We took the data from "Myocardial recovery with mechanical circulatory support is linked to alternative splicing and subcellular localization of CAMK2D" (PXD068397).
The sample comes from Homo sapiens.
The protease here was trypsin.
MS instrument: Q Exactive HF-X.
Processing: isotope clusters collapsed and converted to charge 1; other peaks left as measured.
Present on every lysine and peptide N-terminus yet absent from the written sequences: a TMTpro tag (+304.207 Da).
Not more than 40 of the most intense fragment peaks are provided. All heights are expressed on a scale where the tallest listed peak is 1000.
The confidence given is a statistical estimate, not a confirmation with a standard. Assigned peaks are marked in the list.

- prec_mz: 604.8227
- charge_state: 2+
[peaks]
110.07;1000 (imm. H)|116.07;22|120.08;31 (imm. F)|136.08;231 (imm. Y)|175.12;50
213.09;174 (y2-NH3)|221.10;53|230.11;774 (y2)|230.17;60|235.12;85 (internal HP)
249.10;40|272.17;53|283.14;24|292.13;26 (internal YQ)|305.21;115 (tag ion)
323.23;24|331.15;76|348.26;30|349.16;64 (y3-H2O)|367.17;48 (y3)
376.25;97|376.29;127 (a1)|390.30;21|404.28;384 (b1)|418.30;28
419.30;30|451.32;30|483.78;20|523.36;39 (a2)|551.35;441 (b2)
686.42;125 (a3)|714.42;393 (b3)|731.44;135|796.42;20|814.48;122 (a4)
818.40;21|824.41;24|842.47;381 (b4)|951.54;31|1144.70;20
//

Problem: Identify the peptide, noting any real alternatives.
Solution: VFYQHPN, highly likely, 90%

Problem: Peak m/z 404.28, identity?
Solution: The signal at m/z 404.28 corresponds to b1, namely the first residue (V), charge 1+.

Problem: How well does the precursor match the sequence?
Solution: Against the calculated m/z of 604.8228, the error is -0.2 ppm.